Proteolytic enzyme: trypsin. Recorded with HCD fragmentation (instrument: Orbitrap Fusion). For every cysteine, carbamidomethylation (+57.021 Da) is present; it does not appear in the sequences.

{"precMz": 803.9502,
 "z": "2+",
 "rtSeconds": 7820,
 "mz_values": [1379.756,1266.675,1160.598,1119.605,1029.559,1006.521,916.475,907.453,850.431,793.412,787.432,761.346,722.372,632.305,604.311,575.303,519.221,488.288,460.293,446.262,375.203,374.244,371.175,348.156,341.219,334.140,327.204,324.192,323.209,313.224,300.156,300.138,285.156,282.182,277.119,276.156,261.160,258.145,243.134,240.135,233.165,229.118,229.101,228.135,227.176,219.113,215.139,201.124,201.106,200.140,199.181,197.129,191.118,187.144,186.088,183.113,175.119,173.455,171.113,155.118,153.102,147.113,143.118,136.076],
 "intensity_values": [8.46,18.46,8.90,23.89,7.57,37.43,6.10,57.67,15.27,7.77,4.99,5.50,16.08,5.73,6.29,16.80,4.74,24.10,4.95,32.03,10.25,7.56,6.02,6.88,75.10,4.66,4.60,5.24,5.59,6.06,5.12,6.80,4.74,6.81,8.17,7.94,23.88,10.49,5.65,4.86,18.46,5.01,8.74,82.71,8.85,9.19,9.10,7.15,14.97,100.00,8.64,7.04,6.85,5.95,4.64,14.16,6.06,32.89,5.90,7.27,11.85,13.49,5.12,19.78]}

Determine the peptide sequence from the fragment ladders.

The precursor, m/z 803.9502 with charge state 2+, has neutral mass 1605.886 Da.

Reading from the C-terminal end, the y series starts at water plus a proton (19.018):
y1 147.113: +128.095 = K
y2 276.156: +129.043 = E
y4 446.262: +170.106 = a gap, perhaps A + V, or G + L/I
y5 575.303: +129.041 = E
y6 722.372: +147.069 = F
y7 793.412: +71.040 = A
y8 850.431: +57.019 = G
y9 907.453: +57.022 = G
y10 1006.521: +99.068 = V
y11 1119.605: +113.084 = L/I
y12 1266.675: +147.070 = F
y13 1379.756: +113.081 = L/I
Last y ion to MH+: 227.14 = a gap, perhaps A + R, or L/I + N, or Q + V

For the b series, read from the N-terminus and start from a proton (1.007):
b2 228.135: +227.128 = a gap, perhaps A + R, or L/I + N, or Q + V
b3 341.219: +113.084 = L/I
b4 488.288: +147.069 = F

Reading, N- to C-terminus: {227.128}LFLVGGAFE{170.106}EK (unresolved stretches are given as masses). Read L as L or I.

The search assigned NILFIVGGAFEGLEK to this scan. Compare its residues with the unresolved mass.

The gap of 227.128 is NI, calculated 227.127.
The gap of 170.106 is GL, calculated 170.106.
Calculated mass 1605.877 Da; observed 1605.886 Da.

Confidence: confident
Ions assigned:
y1: 147.11
y2: 276.16
y4: 446.26
y5: 575.30
y6: 722.37
y7: 793.41
y8: 850.43
y9: 907.45
y10: 1006.52
y11: 1119.61
y12: 1266.68
y13: 1379.76
b2: 228.14
b3: 341.22
b4: 488.29
y2-18: 258.15
b3-18: 323.21
b3-17: 324.19
a2: 200.14
a3: 313.22
a4: 460.29
int GL-28: 143.12
int GL: 171.11
int GGA: 186.09
int AF-28: 191.12
int IL-28: 199.18
int LE-28: 215.14
int AF: 219.11
int IL: 227.18
int LF-28: 233.17
int LE: 243.13
int LF: 261.16
int FE: 277.12
int VGGA: 285.16
int EGL: 300.16
int IVGG: 327.20
int FEG: 334.14
int AFE: 348.16
int ILF: 374.24